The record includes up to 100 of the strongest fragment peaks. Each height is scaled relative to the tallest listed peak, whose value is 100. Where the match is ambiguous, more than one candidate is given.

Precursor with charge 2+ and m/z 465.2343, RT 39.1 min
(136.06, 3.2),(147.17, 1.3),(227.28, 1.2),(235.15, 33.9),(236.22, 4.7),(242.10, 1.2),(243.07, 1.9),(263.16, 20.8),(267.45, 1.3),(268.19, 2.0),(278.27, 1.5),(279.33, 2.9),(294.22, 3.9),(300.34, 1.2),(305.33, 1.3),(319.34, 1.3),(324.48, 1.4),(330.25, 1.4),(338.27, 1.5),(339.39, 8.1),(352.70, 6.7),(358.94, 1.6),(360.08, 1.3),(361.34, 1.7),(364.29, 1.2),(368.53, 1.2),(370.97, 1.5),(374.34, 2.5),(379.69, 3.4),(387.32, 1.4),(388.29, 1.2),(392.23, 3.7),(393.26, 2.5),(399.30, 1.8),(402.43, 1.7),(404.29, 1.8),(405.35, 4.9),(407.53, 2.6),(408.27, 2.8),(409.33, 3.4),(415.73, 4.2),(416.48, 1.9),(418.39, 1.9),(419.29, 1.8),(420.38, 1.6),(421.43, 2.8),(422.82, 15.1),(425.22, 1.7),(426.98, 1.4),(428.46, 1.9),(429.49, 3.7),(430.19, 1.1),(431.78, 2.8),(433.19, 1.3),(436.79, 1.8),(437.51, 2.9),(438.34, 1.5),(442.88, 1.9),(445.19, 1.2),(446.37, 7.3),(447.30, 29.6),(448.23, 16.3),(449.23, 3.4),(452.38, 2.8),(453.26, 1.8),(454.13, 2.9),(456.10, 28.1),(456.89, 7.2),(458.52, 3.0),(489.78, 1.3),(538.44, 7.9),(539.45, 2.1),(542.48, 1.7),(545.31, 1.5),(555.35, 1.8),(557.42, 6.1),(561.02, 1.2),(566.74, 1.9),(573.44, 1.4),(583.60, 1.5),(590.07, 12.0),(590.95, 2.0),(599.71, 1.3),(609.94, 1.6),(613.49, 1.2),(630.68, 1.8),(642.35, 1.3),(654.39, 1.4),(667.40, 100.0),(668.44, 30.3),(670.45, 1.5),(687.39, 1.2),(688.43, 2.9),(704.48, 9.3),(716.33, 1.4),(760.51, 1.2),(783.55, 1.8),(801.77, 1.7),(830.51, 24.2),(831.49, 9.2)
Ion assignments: 538.44 = y4; 667.40 = y5; 830.51 = y6; 415.73 = y6++; 263.16 = b2; 392.23 = b3; 405.35 = y3-H2O; 374.34 = b3-H2O; 235.15 = a2; 456.10 = precursor-H2O++; 136.06 = imm Y; 539.45 = y4 13C; 668.44 = y5 13C; 831.49 = y6 13C
Candidates:
1. VYEDYIK | 98%
Modified residues: none
Share of listed intensity explained: 51%
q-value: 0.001
Neutral mass: 928.454 Da
Residues the ladder does not order: D4-K7

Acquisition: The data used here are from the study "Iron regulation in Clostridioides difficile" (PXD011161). Sampled organism(s): Clostridioides difficile 050-P50-2011. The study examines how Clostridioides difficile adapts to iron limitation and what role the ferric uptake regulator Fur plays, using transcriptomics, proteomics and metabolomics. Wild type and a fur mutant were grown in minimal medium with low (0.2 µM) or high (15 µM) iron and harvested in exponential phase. Cells lysed by sonication in urea/thiourea/CHAPS buffer, acetone precipitation, SDS-PAGE with lanes cut into 10 slices, in-gel trypsin digestion; nanoLC (self-packed C18, 80 min acetic acid/acetonitrile gradient) on an Orbitrap Elite. The sample: material: cells (cytoplasmic proteome); genotype: wild type; treatment: high iron; dose: 15 µM iron; time: exponential growth phase; medium: Clostridium difficile minimal medium (CDMM). Enzymatic digestion was performed using trypsin. How were the spectra acquired? On LTQ Orbitrap Elite, using CID. Fragment m/z values are accurate only to about 0.5.